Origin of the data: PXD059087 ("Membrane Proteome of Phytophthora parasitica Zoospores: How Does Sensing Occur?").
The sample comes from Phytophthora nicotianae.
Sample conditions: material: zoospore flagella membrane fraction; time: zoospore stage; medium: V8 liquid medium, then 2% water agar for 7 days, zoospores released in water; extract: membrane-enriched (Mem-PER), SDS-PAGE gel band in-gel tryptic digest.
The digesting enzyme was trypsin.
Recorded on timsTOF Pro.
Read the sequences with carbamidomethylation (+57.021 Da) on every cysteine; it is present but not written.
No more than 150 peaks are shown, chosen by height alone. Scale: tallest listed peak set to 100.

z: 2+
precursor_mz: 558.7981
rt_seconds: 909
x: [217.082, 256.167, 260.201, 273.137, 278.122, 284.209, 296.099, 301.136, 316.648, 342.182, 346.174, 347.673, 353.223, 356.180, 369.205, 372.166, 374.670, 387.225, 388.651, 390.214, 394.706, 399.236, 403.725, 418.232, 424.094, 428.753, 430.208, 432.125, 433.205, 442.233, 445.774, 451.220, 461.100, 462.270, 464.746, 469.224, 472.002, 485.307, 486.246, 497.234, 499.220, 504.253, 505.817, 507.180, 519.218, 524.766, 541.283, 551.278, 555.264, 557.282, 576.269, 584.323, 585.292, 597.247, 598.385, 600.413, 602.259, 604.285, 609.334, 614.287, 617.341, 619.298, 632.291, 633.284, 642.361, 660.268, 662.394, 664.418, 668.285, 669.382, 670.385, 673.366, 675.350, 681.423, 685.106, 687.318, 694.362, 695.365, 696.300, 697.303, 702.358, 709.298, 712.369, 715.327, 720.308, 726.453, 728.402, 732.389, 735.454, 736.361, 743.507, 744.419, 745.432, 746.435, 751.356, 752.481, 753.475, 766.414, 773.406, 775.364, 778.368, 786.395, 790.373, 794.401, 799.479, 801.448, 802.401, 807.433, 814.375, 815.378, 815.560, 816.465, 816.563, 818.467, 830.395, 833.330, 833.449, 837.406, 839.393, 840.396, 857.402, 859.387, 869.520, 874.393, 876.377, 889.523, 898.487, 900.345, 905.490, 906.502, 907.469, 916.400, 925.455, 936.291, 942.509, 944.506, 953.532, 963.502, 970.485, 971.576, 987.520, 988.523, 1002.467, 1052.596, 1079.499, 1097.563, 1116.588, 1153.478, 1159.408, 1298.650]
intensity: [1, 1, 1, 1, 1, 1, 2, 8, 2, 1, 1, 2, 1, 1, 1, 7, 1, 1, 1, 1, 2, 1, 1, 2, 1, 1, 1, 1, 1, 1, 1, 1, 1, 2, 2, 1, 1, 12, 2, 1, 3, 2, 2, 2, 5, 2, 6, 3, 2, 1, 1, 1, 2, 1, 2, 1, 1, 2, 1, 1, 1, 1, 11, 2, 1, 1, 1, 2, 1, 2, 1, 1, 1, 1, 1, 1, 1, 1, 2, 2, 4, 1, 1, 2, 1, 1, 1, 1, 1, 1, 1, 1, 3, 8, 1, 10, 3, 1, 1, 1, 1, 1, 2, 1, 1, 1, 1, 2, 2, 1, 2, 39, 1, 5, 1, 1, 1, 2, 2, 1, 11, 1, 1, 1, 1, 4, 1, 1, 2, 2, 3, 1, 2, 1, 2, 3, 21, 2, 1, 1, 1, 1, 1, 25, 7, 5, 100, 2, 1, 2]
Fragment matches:
260.201 y2+
273.137 a2+
301.136 b2+
316.648 b5++
372.166 b3+
469.224 int HAM[+15.9949]L
485.307 y4+
598.385 y5+
614.287 b5-H2O+
632.291 b5+
728.402 y6-NH3+
745.432 y6+
816.465 y7+
839.393 b7-H2O+
840.396 b7-H2O+ isotope
857.402 b7+
953.532 y8+
970.485 b8+
1116.588 precursor+
Putative peptide: YHAM[+15.9949]LPQIK
Estimated probability: 99%
Other possibilities: nothing close
Calculated mass: 1115.5798 Da | Precursor mass error: +1.7 ppm | Observed mass: 1115.582 Da | Order taken from the database: P6-Q7